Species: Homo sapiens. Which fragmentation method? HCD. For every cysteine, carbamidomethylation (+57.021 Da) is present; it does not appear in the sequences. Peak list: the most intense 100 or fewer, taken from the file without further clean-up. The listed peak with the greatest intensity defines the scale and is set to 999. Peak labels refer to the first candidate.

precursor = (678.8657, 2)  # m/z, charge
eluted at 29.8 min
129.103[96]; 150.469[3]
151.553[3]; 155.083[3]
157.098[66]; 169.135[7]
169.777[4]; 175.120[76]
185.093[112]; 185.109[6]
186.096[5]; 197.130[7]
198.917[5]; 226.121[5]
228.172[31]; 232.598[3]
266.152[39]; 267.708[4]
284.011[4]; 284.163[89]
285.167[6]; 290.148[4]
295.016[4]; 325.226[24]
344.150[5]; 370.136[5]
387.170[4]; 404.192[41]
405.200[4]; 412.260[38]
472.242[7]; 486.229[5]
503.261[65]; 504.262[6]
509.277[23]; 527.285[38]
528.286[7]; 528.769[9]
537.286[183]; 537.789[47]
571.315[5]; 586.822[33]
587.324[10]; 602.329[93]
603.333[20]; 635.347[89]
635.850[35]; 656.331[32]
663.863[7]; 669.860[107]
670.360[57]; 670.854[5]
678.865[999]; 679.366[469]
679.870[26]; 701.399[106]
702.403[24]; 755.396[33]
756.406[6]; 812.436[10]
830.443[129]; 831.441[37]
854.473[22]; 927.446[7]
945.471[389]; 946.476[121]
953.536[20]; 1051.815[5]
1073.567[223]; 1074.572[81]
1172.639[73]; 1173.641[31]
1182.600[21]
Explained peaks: 157.098 is a2 | 169.135 is int PV-CO | 175.120 is y1 | 185.093 is b2 | 186.096 is b2 13C | 197.130 is int PV | 228.172 is int VK | 266.152 is b3-H2O | 284.163 is b3 | 285.167 is b3 13C | 290.148 is y2 | 325.226 is int PVK | 344.150 is int DEV | 387.170 is y3-NH3 | 404.192 is y3 | 405.200 is y3 13C | 412.260 is b4 | 472.242 is int VKDE | 486.229 is y4-NH3 | 503.261 is y4 | 504.262 is y4 13C | 509.277 is b5-H2O | 527.285 is b5 | 528.286 is b5 13C | 528.769 is y9-NH3 2+ | 537.286 is y9 2+ | 537.789 is y9 2+ 13C | 586.822 is y10 2+ | 587.324 is y10 2+ 13C | 602.329 is y5 | 603.333 is y5 13C | 635.347 is y11 2+ | 635.850 is y11 2+ 13C | 656.331 is b6 | 669.860 is p-H2O 2+ | 670.360 is p-H2O 2+ 13C | 678.865 is p 2+ | 679.366 is p 2+ 13C | 679.870 is p 2+ 13C2 | 701.399 is y6 | 702.403 is y6 13C | 755.396 is b7 | 812.436 is y7-H2O | 830.443 is y7 | 831.441 is y7 13C | 854.473 is b8 | 945.471 is y8 | 946.476 is y8 13C | 953.536 is b9 | 1073.567 is y9 | 1074.572 is y9 13C | 1172.639 is y10 | 1173.641 is y10 13C | 1182.600 is b11
Call: SPVKDEVVVNDR (0.99)
Modifications: none | Chemical formula: C57H97N17O21 | Monoisotopic mass: 1355.7045 Da | Bond coverage: 11 of 11 | Protein: Tissue alpha-L-fucosidase (FUCA1, P04066) | Position in protein: 253-264 | Species: Homo sapiens | Order not fixed by the main ion series: none